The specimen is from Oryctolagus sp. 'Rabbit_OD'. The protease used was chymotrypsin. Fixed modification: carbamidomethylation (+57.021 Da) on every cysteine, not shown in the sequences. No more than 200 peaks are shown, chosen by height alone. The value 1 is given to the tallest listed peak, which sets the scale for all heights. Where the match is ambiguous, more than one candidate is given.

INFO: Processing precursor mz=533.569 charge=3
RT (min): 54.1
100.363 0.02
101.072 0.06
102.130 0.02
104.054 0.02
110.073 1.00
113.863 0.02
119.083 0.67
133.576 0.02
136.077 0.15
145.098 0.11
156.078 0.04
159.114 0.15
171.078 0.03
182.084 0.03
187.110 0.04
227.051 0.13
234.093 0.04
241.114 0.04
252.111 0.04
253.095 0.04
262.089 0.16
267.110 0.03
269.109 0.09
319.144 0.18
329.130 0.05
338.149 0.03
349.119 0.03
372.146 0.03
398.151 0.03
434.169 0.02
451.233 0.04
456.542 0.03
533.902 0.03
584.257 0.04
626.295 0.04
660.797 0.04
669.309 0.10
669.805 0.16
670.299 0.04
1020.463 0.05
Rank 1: TCSVMHEALHNHY
Estimated confidence: 0.85
Alternatives: other, 0.15
PTMs: only the fixed ones
Formula: C67H99N21O21S2
Matched intensity: 63%
Bonds covered: 5 of 12
Observed mass: 1597.685 Da
Residues the ladder does not order: T1-C2, V4-M5, H6-N11
Fragment ions: 110.07 is immonium H, 319.14 is y2, 262.09 is b2, 669.81 is y11++ 13C, 159.11 is SV-CO internal, 136.08 is immonium Y, 669.31 is y11++, 269.11 is MH internal, 1020.46 is y8, 252.11 is HN internal, 234.09 is a2, 187.11 is SV internal, 241.11 is MH-CO internal, 660.80 is y11-NH3++, 451.23 is HEAL internal, 267.11 is HE internal, 182.08 is y1, 338.15 is HEA internal, 398.15 is MHE internal, 349.12 is b3, 104.05 is immonium M